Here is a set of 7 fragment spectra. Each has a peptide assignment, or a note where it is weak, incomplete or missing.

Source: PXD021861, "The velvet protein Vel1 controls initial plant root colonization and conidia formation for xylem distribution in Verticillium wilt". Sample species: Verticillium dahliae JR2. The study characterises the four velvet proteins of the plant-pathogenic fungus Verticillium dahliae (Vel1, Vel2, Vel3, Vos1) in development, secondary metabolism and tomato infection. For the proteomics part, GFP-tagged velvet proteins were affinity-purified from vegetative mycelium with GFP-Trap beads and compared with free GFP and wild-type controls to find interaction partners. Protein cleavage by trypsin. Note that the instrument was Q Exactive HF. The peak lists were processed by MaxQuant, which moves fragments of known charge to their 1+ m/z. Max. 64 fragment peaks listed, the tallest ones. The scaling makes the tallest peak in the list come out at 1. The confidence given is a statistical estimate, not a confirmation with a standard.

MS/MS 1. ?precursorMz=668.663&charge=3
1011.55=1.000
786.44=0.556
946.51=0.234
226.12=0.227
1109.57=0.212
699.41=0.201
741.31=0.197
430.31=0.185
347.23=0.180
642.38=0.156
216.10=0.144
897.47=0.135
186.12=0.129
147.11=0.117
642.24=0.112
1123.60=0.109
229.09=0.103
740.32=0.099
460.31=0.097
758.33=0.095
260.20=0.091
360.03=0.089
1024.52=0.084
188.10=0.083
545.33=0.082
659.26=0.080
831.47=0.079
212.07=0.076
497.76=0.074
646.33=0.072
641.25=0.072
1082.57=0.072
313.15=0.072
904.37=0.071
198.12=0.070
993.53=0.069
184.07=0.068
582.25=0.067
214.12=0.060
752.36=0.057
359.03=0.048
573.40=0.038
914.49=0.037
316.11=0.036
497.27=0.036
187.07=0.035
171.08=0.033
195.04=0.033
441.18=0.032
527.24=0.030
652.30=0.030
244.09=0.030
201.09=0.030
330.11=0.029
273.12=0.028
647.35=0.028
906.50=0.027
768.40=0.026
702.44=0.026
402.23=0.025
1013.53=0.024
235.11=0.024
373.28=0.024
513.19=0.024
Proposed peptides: {"NTGADAEVYAPQSGPN[+0.9840]GLIK selected as M+1": "90%"}
Peaks accounted for: {"y1": 147.11, "internal AD": 187.07, "a2": 188.10, "internal PQ-CO": 198.12, "internal AE": 201.09, "b2": 216.10, "internal PQ": 226.12, "internal YA": 235.11, "internal GAD": 244.09, "y2": 260.20, "b3": 273.12, "internal PQS": 313.15, "internal DAE": 316.11, "y3": 373.28, "y4": 430.31, "b5-H2O": 441.18, "y10-H2O^2": 497.27, "y10-NH3^2": 497.76, "b6-NH3": 513.19, "y5": 545.33, "internal PQSGPN[+0.9840]": 582.25, "b7-H2O": 641.25, "b7-NH3": 642.24, "y6": 642.38, "b7": 659.26, "y7": 699.41, "b8-H2O": 740.32, "b8-NH3": 741.31, "b8": 758.33, "y8": 786.44, "y9-NH3": 897.47, "b9-NH3": 904.37, "y9": 914.49, "y10-H2O": 993.53, "y10": 1011.55, "y11": 1082.57}

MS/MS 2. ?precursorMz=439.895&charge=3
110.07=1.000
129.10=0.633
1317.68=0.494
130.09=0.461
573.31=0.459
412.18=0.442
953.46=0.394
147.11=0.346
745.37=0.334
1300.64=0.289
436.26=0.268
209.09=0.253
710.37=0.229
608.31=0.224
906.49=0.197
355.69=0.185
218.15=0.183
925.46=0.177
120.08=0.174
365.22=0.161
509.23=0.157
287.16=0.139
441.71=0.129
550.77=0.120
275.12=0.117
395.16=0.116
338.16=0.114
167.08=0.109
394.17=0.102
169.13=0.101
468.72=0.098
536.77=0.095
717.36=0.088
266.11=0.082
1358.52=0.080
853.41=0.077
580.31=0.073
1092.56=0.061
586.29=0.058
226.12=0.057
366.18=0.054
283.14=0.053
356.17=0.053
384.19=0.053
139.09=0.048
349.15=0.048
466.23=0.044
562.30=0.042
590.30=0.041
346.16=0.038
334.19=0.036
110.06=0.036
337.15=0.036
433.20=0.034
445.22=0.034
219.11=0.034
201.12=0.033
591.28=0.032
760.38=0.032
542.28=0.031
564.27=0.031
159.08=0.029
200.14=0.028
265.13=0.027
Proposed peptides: {"KN[-17.0265]GEPVHHAFAK": "75%"}
Peaks accounted for: {"imm H": 110.07, "imm F": 120.08, "y1-H2O": 129.10, "y1-NH3": 130.09, "y1": 147.11, "y2-H2O": 200.14, "y2-NH3": 201.12, "b2-NH3": 209.09, "y2": 218.15, "internal AF": 219.11, "b2": 226.12, "b3-H2O": 265.13, "b3-NH3": 266.11, "internal HH": 275.12, "b3": 283.14, "y5^2": 287.16, "internal PVH": 334.19, "internal HHA": 346.16, "y6^2": 355.69, "internal HAF": 356.17, "y3": 365.22, "a4": 384.19, "b4-H2O": 394.17, "b4-NH3": 395.16, "b4": 412.18, "b8-NH3^2": 433.20, "y4": 436.26, "b8^2": 441.71, "b9-NH3^2": 468.72, "b5": 509.23, "internal PVHHA": 542.28, "b10^2": 550.77, "y5": 573.31, "a6": 580.31, "b11^2": 586.29, "b6-H2O": 590.30, "b6-NH3": 591.28, "b6": 608.31, "y6": 710.37, "a7": 717.36, "b7": 745.37, "y8": 906.49, "a9": 925.46, "b9": 953.46, "y10": 1092.56, "precursor": 1317.68}

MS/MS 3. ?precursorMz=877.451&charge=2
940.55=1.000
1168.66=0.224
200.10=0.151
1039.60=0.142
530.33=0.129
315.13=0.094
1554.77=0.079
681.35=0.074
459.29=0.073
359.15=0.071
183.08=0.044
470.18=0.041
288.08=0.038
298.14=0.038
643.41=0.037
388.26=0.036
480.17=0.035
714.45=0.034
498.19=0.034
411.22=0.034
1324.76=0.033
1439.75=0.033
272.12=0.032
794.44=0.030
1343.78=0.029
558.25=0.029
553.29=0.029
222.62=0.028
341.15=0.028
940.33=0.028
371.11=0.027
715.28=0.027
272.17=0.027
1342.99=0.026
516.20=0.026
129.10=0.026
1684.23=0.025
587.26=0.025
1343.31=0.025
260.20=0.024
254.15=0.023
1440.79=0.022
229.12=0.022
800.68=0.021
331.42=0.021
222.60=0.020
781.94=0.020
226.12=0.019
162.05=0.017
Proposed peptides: {"AQDN[+0.9840]GVEVPEAIAAQLK": "98%"}
Peaks accounted for: {"y1-H2O": 129.10, "b2-NH3": 183.08, "b2": 200.10, "internal VE": 229.12, "y2": 260.20, "internal N[+0.9840]GV": 272.12, "internal DN[+0.9840]G": 288.08, "internal PEA": 298.14, "b3": 315.13, "y3": 388.26, "internal PEAI": 411.22, "y4": 459.29, "y5": 530.33, "internal PEAIAA": 553.29, "y6": 643.41, "y7": 714.45, "b7": 715.28, "y9": 940.55, "y10": 1039.60, "y11": 1168.66, "y13": 1324.76, "y14": 1439.75, "y15": 1554.77}

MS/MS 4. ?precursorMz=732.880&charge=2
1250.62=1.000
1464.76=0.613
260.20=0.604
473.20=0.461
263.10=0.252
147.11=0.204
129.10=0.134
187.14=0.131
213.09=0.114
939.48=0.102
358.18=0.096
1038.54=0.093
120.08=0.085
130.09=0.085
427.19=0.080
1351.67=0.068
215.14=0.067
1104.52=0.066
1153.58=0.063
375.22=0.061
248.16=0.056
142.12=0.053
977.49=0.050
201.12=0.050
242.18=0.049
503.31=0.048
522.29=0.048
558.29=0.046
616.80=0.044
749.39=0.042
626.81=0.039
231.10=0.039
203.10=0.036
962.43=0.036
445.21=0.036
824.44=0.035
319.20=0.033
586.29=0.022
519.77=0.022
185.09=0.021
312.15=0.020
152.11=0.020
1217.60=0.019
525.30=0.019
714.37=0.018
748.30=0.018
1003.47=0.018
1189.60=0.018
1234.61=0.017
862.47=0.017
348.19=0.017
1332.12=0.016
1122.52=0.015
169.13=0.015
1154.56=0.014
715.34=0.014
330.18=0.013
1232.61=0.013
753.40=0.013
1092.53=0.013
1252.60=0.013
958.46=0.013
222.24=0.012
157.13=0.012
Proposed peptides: {"LTPDVDALDIAATK + a sodium ion in place of a proton (+21.982 Da) (site open)": "90%"}
Peaks accounted for: {"y1-H2O": 129.10, "y1-NH3": 130.09, "y1": 147.11, "a2": 187.14, "b2": 215.14, "y2": 248.16, "internal PDV": 312.15, "y3": 319.20, "y5": 503.31, "y10^2": 519.77, "y12-H2O^2": 616.80, "y7": 753.40, "y8": 824.44, "y9": 939.48, "b9": 962.43, "y10": 1038.54, "y11": 1153.58, "a12": 1189.60, "b12": 1217.60, "y12-H2O": 1232.61, "y12": 1250.62, "y13": 1351.67}

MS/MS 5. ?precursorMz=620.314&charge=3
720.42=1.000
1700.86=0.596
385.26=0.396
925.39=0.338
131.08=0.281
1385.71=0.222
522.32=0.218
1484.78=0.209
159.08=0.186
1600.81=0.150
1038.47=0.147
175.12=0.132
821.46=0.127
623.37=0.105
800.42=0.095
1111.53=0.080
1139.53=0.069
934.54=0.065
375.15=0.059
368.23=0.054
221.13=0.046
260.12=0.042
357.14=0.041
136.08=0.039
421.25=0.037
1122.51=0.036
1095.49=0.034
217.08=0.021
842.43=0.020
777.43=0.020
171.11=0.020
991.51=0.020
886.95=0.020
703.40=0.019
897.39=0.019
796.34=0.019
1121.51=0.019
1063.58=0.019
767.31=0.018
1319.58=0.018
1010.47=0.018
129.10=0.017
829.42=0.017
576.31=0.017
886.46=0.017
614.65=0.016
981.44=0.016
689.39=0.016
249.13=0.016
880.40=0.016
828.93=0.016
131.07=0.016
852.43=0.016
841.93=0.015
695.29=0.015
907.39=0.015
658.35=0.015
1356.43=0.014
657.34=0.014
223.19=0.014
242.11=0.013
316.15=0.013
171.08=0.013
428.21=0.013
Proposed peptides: no reliable match

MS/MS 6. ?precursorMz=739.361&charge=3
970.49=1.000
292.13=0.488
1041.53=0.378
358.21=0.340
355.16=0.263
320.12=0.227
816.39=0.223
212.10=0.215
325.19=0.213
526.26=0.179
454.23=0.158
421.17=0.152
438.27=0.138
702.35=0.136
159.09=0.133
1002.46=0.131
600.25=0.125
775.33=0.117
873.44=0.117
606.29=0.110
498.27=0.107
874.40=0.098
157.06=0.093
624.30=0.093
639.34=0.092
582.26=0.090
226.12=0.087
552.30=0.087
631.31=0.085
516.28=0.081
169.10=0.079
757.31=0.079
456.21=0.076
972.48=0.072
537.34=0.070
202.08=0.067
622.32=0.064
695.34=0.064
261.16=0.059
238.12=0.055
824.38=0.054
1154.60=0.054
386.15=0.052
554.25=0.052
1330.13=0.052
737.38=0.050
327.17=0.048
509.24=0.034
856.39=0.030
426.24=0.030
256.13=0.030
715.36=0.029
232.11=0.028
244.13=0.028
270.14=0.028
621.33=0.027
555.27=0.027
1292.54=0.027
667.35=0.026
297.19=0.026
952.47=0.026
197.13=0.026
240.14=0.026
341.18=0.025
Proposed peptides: {"[+57.0215]-DFTPAGEVSTIAPGTYYLEK": "70%"}
Peaks accounted for: {"internal PAG": 226.12, "internal PGT-H2O": 238.12, "internal PGT": 256.13, "internal TPA": 270.14, "a2": 292.13, "b2": 320.12, "internal TPAG": 327.17, "internal PAGE": 355.16, "b3": 421.17, "internal PAGEV": 454.23, "y4": 552.30, "internal PGTYY": 582.26, "internal PGTYYL": 695.34, "y5": 715.36, "b7-H2O": 757.31, "b7": 775.33, "b8-H2O": 856.39, "y7": 873.44, "b8": 874.40, "y8-H2O": 952.47, "y8": 970.49, "y9": 1041.53, "y10": 1154.60}

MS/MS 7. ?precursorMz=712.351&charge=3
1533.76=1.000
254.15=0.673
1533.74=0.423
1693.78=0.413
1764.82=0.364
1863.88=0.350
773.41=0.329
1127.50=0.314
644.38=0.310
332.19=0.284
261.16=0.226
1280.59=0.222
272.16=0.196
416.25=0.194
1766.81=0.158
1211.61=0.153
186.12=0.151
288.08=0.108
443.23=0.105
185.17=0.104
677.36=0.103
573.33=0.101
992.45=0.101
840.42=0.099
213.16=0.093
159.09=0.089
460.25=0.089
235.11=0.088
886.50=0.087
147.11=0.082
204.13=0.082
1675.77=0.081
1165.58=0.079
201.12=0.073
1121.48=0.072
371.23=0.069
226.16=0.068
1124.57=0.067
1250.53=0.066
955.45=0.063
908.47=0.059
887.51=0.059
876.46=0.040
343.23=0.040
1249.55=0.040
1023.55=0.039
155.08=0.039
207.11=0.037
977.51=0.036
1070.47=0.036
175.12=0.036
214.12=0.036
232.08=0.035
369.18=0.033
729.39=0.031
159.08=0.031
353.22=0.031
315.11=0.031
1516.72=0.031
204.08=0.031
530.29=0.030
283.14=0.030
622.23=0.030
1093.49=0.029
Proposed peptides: {"ASLVAC[+57.0215]PGVDEQLEALQAGGK, carrying a sodium ion in place of a proton (+21.982 Da) at an undetermined site": "90%"}
Peaks accounted for: {"y1": 147.11, "internal PG": 155.08, "b2": 159.08, "internal LV-CO": 185.17, "y2-H2O": 186.12, "internal SL": 201.12, "internal AC[+57.0215]-CO": 204.08, "y2": 204.13, "internal LV": 213.16, "internal AC[+57.0215]": 232.08, "b3-H2O": 254.15, "y3": 261.16, "b3": 272.16, "internal C[+57.0215]PG": 315.11, "y4": 332.19, "a4": 343.23, "b4-H2O": 353.22, "b4": 371.23, "y5-NH3": 443.23, "y5": 460.25, "y6": 573.33, "y7": 644.38, "y8": 773.41, "y9": 886.50, "b10": 992.45, "b11": 1121.48, "b12": 1249.55, "y12": 1280.59, "y15-NH3": 1516.72, "y15": 1533.76, "y16": 1693.78, "y17": 1764.82, "y18": 1863.88}